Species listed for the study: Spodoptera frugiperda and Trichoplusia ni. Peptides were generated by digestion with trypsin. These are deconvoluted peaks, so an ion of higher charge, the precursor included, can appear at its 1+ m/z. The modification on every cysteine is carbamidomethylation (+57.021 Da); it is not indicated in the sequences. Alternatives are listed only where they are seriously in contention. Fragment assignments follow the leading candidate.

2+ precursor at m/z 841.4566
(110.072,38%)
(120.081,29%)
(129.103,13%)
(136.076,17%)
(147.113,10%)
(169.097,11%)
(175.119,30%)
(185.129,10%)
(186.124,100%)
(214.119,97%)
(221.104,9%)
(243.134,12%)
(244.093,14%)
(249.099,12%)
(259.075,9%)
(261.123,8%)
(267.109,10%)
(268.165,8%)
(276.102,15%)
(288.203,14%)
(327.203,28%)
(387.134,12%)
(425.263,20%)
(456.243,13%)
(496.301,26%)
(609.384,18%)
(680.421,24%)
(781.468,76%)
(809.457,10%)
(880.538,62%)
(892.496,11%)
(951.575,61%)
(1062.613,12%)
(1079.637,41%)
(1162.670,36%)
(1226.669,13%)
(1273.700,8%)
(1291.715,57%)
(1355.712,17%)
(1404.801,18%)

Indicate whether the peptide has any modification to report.
Yes, as follows: oxidation on M5.

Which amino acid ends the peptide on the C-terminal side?
R (arginine).

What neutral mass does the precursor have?
1680.899 Da, from (m/z − 1.00728) × 2.

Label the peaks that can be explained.
- immonium H, 110.072
- y(1), 175.119
- int. AL, 185.129
- a(2), 186.124
- b(2), 214.119
- int. IE, 243.134
- int. M[Oxidation]Q, 276.102
- y(2), 288.203
- b(3), 327.203
- y(3), 425.263
- b(4), 456.243
- y(4), 496.301
- y(5), 609.384
- y(6), 680.421
- y(7), 781.468
- precursor-64^2, 809.457
- y(8), 880.538
- y(9), 951.575
- y(10)-17, 1062.613
- y(10), 1079.637
- y(11)-64, 1162.670
- y(11), 1226.669
- y(12)-64, 1291.715
- y(12), 1355.712
- y(13)-64, 1404.801

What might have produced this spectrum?
1. NVIEM[Oxidation]QAVTALAHLR [99%]

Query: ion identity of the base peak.
The identity of the m/z 186.124 peak is a(2): the first 2 residues (NV), charge 1+, minus CO.

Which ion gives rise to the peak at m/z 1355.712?
The ion y(12) accounts for m/z 1355.712: the last 12 residues (EMQAVTALAHLR), charge 1+.

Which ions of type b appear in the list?
b2, b3 and b4.